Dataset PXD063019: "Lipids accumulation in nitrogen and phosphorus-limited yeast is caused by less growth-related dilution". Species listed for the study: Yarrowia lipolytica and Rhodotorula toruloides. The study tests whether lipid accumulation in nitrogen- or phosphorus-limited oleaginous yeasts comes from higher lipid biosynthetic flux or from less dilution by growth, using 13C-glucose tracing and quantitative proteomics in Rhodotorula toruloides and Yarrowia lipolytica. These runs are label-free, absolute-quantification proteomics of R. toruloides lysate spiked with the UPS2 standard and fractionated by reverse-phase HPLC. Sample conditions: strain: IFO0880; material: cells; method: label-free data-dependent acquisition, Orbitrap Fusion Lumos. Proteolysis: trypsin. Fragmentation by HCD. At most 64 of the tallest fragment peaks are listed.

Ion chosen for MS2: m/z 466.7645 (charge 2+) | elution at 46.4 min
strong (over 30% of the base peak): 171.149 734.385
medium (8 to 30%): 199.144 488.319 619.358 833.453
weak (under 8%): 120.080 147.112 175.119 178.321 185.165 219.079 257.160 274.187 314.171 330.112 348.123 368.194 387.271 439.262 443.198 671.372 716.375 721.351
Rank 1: VVDMTIVR
Certainty: very high, 99%
Modified residues: none; Calculated mass: 931.5161 Da; Share of listed intensity explained: 94%; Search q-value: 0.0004; Neutral mass: 931.514 Da; Order not shown by the fragments: none
Peaks accounted for: {"171.149": "a2", "175.119": "y1", "199.144": "b2", "257.160": "y2-17", "274.187": "y2", "314.171": "b3", "330.112": "internal-DMT-18", "348.123": "internal-DMT", "387.271": "y3", "488.319": "y4", "619.358": "y5", "716.375": "y6-18", "734.385": "y6", "833.453": "y7"}